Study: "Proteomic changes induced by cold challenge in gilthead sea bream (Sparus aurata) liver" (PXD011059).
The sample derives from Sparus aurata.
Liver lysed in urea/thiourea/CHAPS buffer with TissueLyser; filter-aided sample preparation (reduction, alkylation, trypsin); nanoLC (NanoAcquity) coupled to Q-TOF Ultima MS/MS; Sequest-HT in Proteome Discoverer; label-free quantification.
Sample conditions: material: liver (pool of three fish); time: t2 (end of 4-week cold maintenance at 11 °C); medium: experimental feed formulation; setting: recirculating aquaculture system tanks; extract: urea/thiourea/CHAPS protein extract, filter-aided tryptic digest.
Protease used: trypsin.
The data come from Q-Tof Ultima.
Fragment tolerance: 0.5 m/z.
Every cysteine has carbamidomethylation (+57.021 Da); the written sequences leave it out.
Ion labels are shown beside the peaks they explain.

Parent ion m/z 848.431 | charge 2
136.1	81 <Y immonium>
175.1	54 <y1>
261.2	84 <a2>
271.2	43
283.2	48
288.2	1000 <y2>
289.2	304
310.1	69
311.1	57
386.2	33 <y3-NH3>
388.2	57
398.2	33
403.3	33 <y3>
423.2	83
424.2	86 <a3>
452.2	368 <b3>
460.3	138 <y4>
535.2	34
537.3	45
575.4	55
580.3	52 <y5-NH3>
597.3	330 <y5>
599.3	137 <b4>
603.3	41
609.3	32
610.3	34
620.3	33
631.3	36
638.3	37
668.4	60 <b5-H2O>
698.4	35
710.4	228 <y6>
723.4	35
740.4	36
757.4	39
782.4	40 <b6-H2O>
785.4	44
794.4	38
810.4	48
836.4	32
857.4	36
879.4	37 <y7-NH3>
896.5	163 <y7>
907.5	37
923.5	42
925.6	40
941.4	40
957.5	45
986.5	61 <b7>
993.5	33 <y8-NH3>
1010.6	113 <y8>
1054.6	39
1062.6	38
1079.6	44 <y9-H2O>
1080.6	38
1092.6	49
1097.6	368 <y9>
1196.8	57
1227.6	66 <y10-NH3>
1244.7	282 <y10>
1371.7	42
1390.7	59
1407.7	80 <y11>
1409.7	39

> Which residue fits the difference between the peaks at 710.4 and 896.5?
Here the gap is 186.1, a match for tryptophan (W) with its residue mass of 186.1.

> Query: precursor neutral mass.
1694.847 Da, found by subtracting 1.00728 from the m/z and multiplying the difference by 2.

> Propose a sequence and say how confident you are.
(+28.03)-FLYFSNWLHGDIR
Certainty: highly likely
Close rivals: none

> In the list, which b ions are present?
b3, b4 and b7.

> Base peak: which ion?
m/z 288.2 is assigned as y2, that is, the last 2 residues (IR), charge 1+.

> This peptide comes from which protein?
Methanethiol oxidase (SELENBP1, A0A671U4Y0), residues 309 to 321.